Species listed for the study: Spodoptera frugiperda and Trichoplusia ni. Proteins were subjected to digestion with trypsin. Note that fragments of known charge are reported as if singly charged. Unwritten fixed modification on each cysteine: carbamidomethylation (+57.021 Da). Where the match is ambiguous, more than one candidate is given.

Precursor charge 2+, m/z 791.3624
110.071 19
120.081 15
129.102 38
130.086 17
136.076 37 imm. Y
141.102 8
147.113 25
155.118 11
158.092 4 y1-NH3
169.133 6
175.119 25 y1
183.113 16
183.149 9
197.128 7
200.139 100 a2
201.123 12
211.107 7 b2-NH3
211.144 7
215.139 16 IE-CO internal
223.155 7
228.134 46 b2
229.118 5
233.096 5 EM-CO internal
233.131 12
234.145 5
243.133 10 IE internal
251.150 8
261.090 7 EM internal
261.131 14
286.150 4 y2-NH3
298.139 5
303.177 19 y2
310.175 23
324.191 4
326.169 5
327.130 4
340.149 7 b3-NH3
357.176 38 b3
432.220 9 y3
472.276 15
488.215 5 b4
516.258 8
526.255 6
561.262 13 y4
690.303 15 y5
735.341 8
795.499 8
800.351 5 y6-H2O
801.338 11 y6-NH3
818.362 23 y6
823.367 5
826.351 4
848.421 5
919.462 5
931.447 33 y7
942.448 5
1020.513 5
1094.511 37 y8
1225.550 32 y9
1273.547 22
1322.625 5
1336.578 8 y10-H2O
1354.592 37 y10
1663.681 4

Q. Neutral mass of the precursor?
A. 1580.710 Da. Working: subtract the proton mass 1.00728 from the m/z, then multiply by 2.

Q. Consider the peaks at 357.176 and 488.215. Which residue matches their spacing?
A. Observed difference: 131.039. Matching residue: methionine (M). Residue mass: 131.040.

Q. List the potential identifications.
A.
1. NIEMYLQEEEQR | secure

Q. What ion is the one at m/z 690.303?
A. m/z 690.303 represents y5, namely the last 5 residues (EEEQR), charge 1+.